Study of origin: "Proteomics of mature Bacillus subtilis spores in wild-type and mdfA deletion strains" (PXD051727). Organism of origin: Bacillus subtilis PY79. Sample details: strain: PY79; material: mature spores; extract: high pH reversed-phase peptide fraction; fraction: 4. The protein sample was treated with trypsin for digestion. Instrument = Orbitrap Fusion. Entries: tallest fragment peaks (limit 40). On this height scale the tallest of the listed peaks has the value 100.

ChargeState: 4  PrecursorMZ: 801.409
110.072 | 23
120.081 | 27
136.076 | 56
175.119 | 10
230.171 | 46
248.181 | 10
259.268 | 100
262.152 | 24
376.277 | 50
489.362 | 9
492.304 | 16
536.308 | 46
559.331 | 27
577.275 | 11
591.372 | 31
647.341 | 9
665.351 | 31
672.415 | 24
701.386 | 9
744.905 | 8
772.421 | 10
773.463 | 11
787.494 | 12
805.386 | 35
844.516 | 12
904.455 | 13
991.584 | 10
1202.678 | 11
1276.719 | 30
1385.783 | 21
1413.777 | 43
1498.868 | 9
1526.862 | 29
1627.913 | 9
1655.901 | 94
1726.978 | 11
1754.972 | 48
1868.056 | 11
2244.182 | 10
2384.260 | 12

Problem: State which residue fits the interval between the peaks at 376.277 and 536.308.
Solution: The gap amounts to 160.031; the matching residue is cysteine (C) with carbamidomethylation at residue mass 160.031.

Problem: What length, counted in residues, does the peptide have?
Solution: 23 residues.

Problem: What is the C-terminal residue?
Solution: K = lysine.

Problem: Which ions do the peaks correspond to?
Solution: 1655.901 (b(13)), 136.076 (immonium Y), 376.277 (y(1)), 1754.972 (b(14)), 536.308 (y(2)), 230.171 (tag ion), 1413.777 (b(11)), 591.372 (b(3)), 665.351 (y(3)), 1276.719 (b(10)), 1526.862 (b(12)), 120.081 (immonium F), 110.072 (immonium H), 1385.783 (a(11)), 492.304 (b(2)), 904.455 (y(21) 3+), 844.516 (b(6)), 787.494 (b(5)), 1868.056 (b(15)), 1726.978 (a(14)), 991.584 (b(7)), 647.341 (y(3)-H2O), 1627.913 (a(13)), 1498.868 (a(12))

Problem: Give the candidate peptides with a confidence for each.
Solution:
  [TMT6plex]-VYVPVGFVADHLEVLYDNDYEC[Carbamidomethyl]K[TMT6plex] - 99%

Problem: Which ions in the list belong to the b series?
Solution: b2, b3, b5, b6, b7, b10, b11, b12, b13, b14 and b15.

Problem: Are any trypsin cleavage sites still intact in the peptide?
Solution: None present.

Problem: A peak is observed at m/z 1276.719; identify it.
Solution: Assignment for m/z 1276.719: b(10), i.e. the first 10 residues (VYVPVGFVAD), charge 1+.

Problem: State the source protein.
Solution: Coproporphyrin III ferrochelatase (cpfC, P32396), residues 252 to 274.